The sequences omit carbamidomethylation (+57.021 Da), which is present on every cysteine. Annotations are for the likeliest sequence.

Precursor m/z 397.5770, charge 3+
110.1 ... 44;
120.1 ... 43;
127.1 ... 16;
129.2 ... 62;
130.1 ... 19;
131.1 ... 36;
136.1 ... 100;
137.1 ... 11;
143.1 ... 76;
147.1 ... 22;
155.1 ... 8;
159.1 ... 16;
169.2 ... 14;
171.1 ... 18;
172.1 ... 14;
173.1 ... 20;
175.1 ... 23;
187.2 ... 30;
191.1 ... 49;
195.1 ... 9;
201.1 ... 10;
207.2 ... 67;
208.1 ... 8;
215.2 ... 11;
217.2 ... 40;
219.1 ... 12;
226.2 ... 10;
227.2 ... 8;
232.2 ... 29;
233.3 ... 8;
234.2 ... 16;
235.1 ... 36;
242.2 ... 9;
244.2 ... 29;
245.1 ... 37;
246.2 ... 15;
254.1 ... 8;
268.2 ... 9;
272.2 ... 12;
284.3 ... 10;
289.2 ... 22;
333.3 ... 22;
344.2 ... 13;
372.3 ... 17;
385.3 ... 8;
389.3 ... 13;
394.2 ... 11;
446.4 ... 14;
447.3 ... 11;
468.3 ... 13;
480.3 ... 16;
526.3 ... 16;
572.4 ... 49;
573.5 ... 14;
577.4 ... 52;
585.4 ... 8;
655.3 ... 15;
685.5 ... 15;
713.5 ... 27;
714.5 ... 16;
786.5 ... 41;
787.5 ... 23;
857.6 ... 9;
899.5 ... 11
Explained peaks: [(129.2, "y1-H2O"), (136.1, "imm. Y"), (147.1, "y1"), (207.2, "a2"), (226.2, "y2-H2O"), (235.1, "b2"), (244.2, "y2"), (372.3, "y3"), (394.2, "y7++"), (468.3, "y4-NH3"), (572.4, "y5"), (573.5, "y5 isotope"), (685.5, "y6"), (786.5, "y7"), (787.5, "y7 isotope"), (857.6, "y8")]
Assignment: AYVATISIKPK
Confidence in the match: 0.99
PTMs: none; Chemical formula: C56H95N13O15; Calculated mass: 1189.7071 Da; Intensity explained: 35%; Bonds covered: 8 of 10; Protein match: Conserved hypothetical secreted protein (Nmar_0713, A9A4C0); Taxon: Nitrosopumilus maritimus; Precursor neutral mass: 1189.709 Da; Stretches of unproven order: A1-Y2, S7-I8

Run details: Derived from Nitrosopumilus maritimus SCM1. Conditions of this sample: strain: SCM1; material: whole cells; medium: trace metal clean medium with 1 mM ammonia. Proteolysis: trypsin. Spectrometer: Orbitrap Fusion. MS2 resolution: low (0.5 m/z tolerance).